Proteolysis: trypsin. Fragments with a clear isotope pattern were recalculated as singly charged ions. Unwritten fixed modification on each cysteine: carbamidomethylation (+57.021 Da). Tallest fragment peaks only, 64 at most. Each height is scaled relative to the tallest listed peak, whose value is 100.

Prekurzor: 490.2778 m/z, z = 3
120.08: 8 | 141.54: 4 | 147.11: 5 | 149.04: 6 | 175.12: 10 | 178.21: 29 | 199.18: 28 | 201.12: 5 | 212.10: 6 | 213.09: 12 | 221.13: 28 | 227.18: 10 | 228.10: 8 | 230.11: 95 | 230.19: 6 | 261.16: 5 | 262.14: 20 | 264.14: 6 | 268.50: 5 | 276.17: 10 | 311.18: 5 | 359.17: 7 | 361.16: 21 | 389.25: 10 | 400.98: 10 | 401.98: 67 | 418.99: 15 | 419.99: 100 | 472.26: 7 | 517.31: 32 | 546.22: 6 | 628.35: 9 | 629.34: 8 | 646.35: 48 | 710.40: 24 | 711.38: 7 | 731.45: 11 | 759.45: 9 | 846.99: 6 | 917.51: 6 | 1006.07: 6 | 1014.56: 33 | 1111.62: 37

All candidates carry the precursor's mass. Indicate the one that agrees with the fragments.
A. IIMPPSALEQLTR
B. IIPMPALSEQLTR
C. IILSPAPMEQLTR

Candidate A. In terms of matched b and y ions, the counts are 11 for A, 8 for B and 6 for C.

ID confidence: secure, 99%
Ions assigned: 175.12 y1 +R | 276.17 y2 +T | 389.25 y3 +L | 517.31 y4 +Q | 646.35 y5 +E | 759.45 y6 +L | 917.51 y8 +SA | 1014.56 y9 +P | 1111.62 y10 +P | 227.18 b2 +II | 710.40 b7 | 628.35 y5-H2O | 199.18 a2